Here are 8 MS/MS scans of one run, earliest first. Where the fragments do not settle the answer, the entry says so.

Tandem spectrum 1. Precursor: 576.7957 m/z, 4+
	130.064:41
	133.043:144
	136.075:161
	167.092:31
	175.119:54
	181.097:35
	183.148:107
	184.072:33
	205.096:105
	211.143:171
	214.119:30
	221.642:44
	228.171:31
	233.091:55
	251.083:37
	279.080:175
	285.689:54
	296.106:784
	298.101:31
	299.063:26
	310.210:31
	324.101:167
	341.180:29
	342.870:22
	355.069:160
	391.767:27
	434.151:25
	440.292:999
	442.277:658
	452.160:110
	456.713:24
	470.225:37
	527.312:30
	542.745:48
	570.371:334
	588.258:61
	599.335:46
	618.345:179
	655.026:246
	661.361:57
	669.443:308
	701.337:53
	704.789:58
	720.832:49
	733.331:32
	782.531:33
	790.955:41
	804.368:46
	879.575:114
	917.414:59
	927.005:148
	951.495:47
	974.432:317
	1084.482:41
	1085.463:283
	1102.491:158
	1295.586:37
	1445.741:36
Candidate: none found

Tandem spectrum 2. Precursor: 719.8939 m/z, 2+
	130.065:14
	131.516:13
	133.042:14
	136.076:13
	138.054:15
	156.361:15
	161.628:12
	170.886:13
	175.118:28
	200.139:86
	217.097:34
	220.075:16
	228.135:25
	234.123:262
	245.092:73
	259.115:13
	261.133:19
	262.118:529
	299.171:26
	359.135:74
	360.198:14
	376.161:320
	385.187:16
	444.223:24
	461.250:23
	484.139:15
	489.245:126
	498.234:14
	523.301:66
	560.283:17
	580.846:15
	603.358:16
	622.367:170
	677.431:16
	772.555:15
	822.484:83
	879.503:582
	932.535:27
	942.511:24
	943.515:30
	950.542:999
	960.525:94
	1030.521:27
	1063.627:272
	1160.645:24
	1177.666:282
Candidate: NFNIAGTVVK[Carbamidomethyl]YR, likely
Assigned peaks:
	130.065:14 ?
	131.516:13 ?
	133.042:14 ?
	136.076:13 immonium Y
	138.054:15 ?
	156.361:15 ?
	161.628:12 ?
	170.886:13 ?
	175.118:28 y1
	200.139:86 int NI-CO
	217.097:34 ?
	220.075:16 ?
	228.135:25 int NI
	234.123:262 a2
	245.092:73 b2-NH3
	259.115:13 ?
	261.133:19 ?
	262.118:529 b2
	299.171:26 int NIA
	359.135:74 b3-NH3
	360.198:14 ?
	376.161:320 b3
	385.187:16 ?
	444.223:24 ?
	461.250:23 a4
	484.139:15 ?
	489.245:126 b4
	498.234:14 ?
	523.301:66 y3
	560.283:17 b5
	580.846:15 ?
	603.358:16 ?
	622.367:170 y4
	677.431:16 ?
	772.555:15 ?
	822.484:83 y6
	879.503:582 y7
	932.535:27 y8-H2O
	942.511:24 ?
	943.515:30 ?
	950.542:999 y8
	960.525:94 ?
	1030.521:27 ?
	1063.627:272 y9
	1160.645:24 y10-NH3
	1177.666:282 y10

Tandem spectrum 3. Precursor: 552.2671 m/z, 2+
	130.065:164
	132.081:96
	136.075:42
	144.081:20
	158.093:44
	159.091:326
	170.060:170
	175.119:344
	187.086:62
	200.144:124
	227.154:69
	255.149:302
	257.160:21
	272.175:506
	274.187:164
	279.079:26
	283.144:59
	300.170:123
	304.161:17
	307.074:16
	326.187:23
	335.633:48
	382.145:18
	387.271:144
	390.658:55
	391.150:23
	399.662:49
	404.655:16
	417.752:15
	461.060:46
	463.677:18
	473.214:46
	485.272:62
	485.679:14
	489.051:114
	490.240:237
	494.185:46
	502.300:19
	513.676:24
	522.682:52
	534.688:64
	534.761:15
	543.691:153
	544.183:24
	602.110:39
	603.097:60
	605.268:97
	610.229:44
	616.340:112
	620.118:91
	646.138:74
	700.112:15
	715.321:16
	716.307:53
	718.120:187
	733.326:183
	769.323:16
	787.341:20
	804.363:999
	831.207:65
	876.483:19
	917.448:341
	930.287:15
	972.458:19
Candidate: WLAQDWER, confident
Modified residues: none
Molecular formula: C51H70N14O14
Termini: one end was not made by the enzyme
Assigned peaks:
	130.065:164 ?
	132.081:96 ?
	136.075:42 ?
	144.081:20 ?
	158.093:44 y1-NH3
	159.091:326 immonium W
	170.060:170 ?
	175.119:344 y1
	187.086:62 ?
	200.144:124 ?
	227.154:69 ?
	255.149:302 ?
	257.160:21 ?
	272.175:506 a2
	274.187:164 ?
	279.079:26 ?
	283.144:59 ?
	300.170:123 b2
	304.161:17 y2
	307.074:16 ?
	326.187:23 ?
	335.633:48 ?
	382.145:18 ?
	387.271:144 ?
	390.658:55 ?
	391.150:23 ?
	399.662:49 ?
	404.655:16 ?
	417.752:15 ?
	461.060:46 ?
	463.677:18 ?
	473.214:46 y3-NH3
	485.272:62 ?
	485.679:14 ?
	489.051:114 ?
	490.240:237 y3
	494.185:46 ?
	502.300:19 ?
	513.676:24 ?
	522.682:52 ?
	534.688:64 ?
	534.761:15 ?
	543.691:153 ?
	544.183:24 ?
	602.110:39 ?
	603.097:60 ?
	605.268:97 y4
	610.229:44 ?
	616.340:112 ?
	620.118:91 ?
	646.138:74 ?
	700.112:15 ?
	715.321:16 y5-H2O
	716.307:53 ?
	718.120:187 ?
	733.326:183 y5
	769.323:16 ?
	787.341:20 y6-NH3
	804.363:999 y6
	831.207:65 ?
	876.483:19 ?
	917.448:341 y7
	930.287:15 ?
	972.458:19 ?

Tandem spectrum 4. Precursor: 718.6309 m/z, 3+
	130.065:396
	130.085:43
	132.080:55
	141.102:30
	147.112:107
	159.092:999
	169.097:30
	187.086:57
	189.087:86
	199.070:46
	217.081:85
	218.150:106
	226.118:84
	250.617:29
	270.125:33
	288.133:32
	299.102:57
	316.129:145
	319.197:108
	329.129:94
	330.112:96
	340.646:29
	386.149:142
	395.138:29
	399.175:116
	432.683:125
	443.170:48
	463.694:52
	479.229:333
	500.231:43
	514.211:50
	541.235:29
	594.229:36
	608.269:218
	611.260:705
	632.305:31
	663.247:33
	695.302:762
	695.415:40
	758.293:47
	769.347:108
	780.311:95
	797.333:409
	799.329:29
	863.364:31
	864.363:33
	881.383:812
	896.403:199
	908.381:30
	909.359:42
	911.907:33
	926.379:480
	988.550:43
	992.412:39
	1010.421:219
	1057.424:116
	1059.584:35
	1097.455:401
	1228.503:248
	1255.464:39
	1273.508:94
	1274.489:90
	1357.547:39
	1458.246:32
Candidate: PAC[Carbamidomethyl]GPQWEMSEWSEC[Carbamidomethyl]TAK, confident
Modified residues: carbamidomethylation on C3 and carbamidomethylation on C15
Molecular formula: C91H132N24O31S3
Termini: one end was not made by the enzyme
Assigned peaks:
	130.065:396 ?
	130.085:43 y1-NH3
	132.080:55 ?
	141.102:30 a2
	147.112:107 y1
	159.092:999 immonium W
	169.097:30 b2
	187.086:57 ?
	189.087:86 int SE-CO
	199.070:46 int SE-H2O
	217.081:85 int SE
	218.150:106 y2
	226.118:84 int PQ
	250.617:29 ?
	270.125:33 ?
	288.133:32 int WE-CO
	299.102:57 ?
	316.129:145 int WE
	319.197:108 y3
	329.129:94 b3
	330.112:96 ?
	340.646:29 ?
	386.149:142 b4
	395.138:29 ?
	399.175:116 ?
	432.683:125 y7-NH3 2+
	443.170:48 int C[Carbamidomethyl]GPQ
	463.694:52 ?
	479.229:333 y4
	500.231:43 ?
	514.211:50 ?
	541.235:29 ?
	594.229:36 b6-NH3
	608.269:218 y5
	611.260:705 b6
	632.305:31 ?
	663.247:33 ?
	695.302:762 y6
	695.415:40 ?
	758.293:47 ?
	769.347:108 a7
	780.311:95 b7-NH3
	797.333:409 b7
	799.329:29 ?
	863.364:31 y7-H2O
	864.363:33 y7-NH3
	881.383:812 y7
	896.403:199 ?
	908.381:30 b8-H2O
	909.359:42 b8-NH3
	911.907:33 ?
	926.379:480 b8
	988.550:43 ?
	992.412:39 y8-H2O
	1010.421:219 y8
	1057.424:116 b9
	1059.584:35 ?
	1097.455:401 y9
	1228.503:248 y10
	1255.464:39 ?
	1273.508:94 b11
	1274.489:90 ?
	1357.547:39 y11
	1458.246:32 ?

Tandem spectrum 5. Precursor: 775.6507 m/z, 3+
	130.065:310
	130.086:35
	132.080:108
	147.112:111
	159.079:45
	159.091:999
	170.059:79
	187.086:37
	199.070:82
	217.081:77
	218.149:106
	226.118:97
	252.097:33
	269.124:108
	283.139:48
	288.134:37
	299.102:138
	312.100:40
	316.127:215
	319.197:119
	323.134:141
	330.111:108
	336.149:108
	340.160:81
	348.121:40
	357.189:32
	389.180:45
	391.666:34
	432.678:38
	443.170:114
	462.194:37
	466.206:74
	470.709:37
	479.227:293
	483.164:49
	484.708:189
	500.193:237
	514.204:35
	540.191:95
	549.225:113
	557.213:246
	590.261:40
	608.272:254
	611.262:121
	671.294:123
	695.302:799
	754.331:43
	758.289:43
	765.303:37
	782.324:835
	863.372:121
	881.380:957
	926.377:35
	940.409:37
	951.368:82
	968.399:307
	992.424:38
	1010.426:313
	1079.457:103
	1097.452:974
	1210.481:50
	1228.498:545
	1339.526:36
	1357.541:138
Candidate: [Carbamidomethyl]-NPAC[Carbamidomethyl]GPQWEMSEWSEC[Carbamidomethyl]TAK, possible
Assigned peaks:
	130.065:310 ?
	130.086:35 y1-NH3
	132.080:108 ?
	147.112:111 y1
	159.079:45 ?
	159.091:999 immonium W
	170.059:79 ?
	187.086:37 ?
	199.070:82 int SE-H2O
	217.081:77 int SE
	218.149:106 y2
	226.118:97 int PQ
	252.097:33 b2-NH3
	269.124:108 b2
	283.139:48 int GPQ
	288.134:37 int WE-CO
	299.102:138 ?
	312.100:40 ?
	316.127:215 int WE
	319.197:119 y3
	323.134:141 b3-NH3
	330.111:108 int EMS-H2O
	336.149:108 ?
	340.160:81 b3
	348.121:40 int EMS
	357.189:32 ?
	389.180:45 ?
	391.666:34 ?
	432.678:38 y7-NH3 2+
	443.170:114 int C[Carbamidomethyl]GPQ
	462.194:37 y4-NH3
	466.206:74 ?
	470.709:37 ?
	479.227:293 y4
	483.164:49 b4-NH3
	484.708:189 ?
	500.193:237 b4
	514.204:35 ?
	540.191:95 b5-NH3
	549.225:113 y9 2+
	557.213:246 b5
	590.261:40 y5-H2O
	608.272:254 y5
	611.262:121 int PAC[Carbamidomethyl]GPQ
	671.294:123 ?
	695.302:799 y6
	754.331:43 a7
	758.289:43 ?
	765.303:37 b7-NH3
	782.324:835 b7
	863.372:121 y7-H2O
	881.380:957 y7
	926.377:35 ?
	940.409:37 a8
	951.368:82 b8-NH3
	968.399:307 b8
	992.424:38 y8-H2O
	1010.426:313 y8
	1079.457:103 ?
	1097.452:974 b9
	1210.481:50 b10-H2O
	1228.498:545 b10
	1339.526:36 y11-H2O
	1357.541:138 y11

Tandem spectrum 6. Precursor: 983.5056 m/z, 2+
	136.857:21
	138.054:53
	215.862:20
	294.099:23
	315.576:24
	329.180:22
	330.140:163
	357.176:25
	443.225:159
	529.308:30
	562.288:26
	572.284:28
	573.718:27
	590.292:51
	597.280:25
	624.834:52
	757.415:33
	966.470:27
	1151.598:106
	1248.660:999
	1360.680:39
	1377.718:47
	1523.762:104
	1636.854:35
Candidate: NSQLFQPPAPEVELGPSR, probable
Modified residues: none
Molecular formula: C87H136N24O28
Termini: one end was not made by the enzyme
Assigned peaks:
	136.857:21 ?
	138.054:53 ?
	215.862:20 ?
	294.099:23 ?
	315.576:24 ?
	329.180:22 int SQL
	330.140:163 b3
	357.176:25 ?
	443.225:159 b4
	529.308:30 y5
	562.288:26 ?
	572.284:28 b5-H2O
	573.718:27 ?
	590.292:51 b5
	597.280:25 ?
	624.834:52 y12 2+
	757.415:33 y7
	966.470:27 b9-NH3
	1151.598:106 y11
	1248.660:999 y12
	1360.680:39 ?
	1377.718:47 ?
	1523.762:104 y14
	1636.854:35 y15

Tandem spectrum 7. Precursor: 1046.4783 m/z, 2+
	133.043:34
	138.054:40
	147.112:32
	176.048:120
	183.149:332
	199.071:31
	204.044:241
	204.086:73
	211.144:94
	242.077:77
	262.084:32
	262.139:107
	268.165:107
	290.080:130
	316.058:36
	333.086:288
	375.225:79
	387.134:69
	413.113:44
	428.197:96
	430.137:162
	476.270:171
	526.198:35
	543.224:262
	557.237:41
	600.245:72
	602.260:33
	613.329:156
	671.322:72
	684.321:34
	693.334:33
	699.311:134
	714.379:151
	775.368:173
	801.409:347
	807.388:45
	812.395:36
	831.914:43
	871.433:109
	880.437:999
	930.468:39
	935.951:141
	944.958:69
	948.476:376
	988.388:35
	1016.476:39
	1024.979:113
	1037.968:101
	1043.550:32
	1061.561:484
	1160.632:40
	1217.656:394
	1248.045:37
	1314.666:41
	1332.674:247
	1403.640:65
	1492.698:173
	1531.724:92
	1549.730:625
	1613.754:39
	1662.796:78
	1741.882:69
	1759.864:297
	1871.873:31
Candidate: [Carbamyl]-C[Carbamidomethyl]EPIGC[Carbamidomethyl]DGVLFSTHTLDK, probable
Modified residues: carbamylation on the N-terminus, carbamidomethylation on C1 and carbamidomethylation on C6
Molecular formula: C88H138N24O31S2
Assigned peaks:
	133.043:34 immonium C(cam)
	138.054:40 ?
	147.112:32 y1
	176.048:120 a1
	183.149:332 int PI-CO
	199.071:31 ?
	204.044:241 b1
	204.086:73 ?
	211.144:94 int PI
	242.077:77 ?
	262.084:32 ?
	262.139:107 y2
	268.165:107 int PIG
	290.080:130 ?
	316.058:36 ?
	333.086:288 b2
	375.225:79 y3
	387.134:69 ?
	413.113:44 ?
	428.197:96 int PIGC[Carbamidomethyl]
	430.137:162 b3
	476.270:171 y4
	526.198:35 ?
	543.224:262 b4
	557.237:41 ?
	600.245:72 b5
	602.260:33 ?
	613.329:156 y5
	671.322:72 ?
	684.321:34 ?
	693.334:33 ?
	699.311:134 ?
	714.379:151 y6
	775.368:173 y14 2+
	801.409:347 y7
	807.388:45 ?
	812.395:36 ?
	831.914:43 y15 2+
	871.433:109 y16-H2O 2+
	880.437:999 y16 2+
	930.468:39 y8-H2O
	935.951:141 y17-H2O 2+
	944.958:69 y17 2+
	948.476:376 y8
	988.388:35 ?
	1016.476:39 ?
	1024.979:113 ?
	1037.968:101 prec-NH3 2+
	1043.550:32 y9-H2O
	1061.561:484 y9
	1160.632:40 y10
	1217.656:394 y11
	1248.045:37 ?
	1314.666:41 y12-H2O
	1332.674:247 y12
	1403.640:65 ?
	1492.698:173 y13
	1531.724:92 y14-H2O
	1549.730:625 y14
	1613.754:39 ?
	1662.796:78 y15
	1741.882:69 ?
	1759.864:297 y16
	1871.873:31 y17-NH3

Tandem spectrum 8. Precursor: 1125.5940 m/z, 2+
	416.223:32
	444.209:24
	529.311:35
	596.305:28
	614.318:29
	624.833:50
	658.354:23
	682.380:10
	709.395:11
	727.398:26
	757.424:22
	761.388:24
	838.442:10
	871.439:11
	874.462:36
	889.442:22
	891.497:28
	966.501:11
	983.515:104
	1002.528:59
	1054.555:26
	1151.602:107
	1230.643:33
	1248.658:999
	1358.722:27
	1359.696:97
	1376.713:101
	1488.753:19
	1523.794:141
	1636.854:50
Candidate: LGLN[Deamidated]SQLFQPPAPEVELGPSR, likely; alternatively LGLNSQ[Deamidated]LFQPPAPEVELGPSR, unlikely
Assigned peaks, assuming the first:
	416.223:32 y4
	444.209:24 int LN[Deamidated]SQ
	529.311:35 y5
	596.305:28 b6-H2O
	614.318:29 b6
	624.833:50 y12 2+
	658.354:23 y6
	682.380:10 ?
	709.395:11 b7-H2O
	727.398:26 b7
	757.424:22 y7
	761.388:24 ?
	838.442:10 ?
	871.439:11 ?
	874.462:36 b8
	889.442:22 ?
	891.497:28 ?
	966.501:11 y9-NH3
	983.515:104 y9
	1002.528:59 b9
	1054.555:26 y10
	1151.602:107 y11
	1230.643:33 y12-H2O
	1248.658:999 y12
	1358.722:27 y13-H2O
	1359.696:97 y13-NH3
	1376.713:101 y13
	1488.753:19 ?
	1523.794:141 y14
	1636.854:50 y15

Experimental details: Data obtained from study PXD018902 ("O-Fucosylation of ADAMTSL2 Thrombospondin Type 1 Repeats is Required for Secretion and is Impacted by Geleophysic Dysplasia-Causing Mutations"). Taxonomy: Mus musculus. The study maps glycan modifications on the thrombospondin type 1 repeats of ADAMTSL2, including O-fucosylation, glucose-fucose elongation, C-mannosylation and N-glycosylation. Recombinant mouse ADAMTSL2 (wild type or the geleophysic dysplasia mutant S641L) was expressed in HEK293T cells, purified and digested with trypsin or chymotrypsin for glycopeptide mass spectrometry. Ni-NTA-purified ADAMTSL2-Myc-6xHis denatured in urea, reduced with TCEP, alkylated with iodoacetamide, digested with trypsin or chymotrypsin, ZipTip desalted; nano-LC C18 30 min gradient, Q Exactive positive mode, top-10 HCD data-dependent MS/MS. The sample: strain: HEK293T (expression host); material: purified recombinant ADAMTSL2-Myc-6xHis protein. Protease used: trypsin. Fragmentation by HCD; spectra measured on Q Exactive.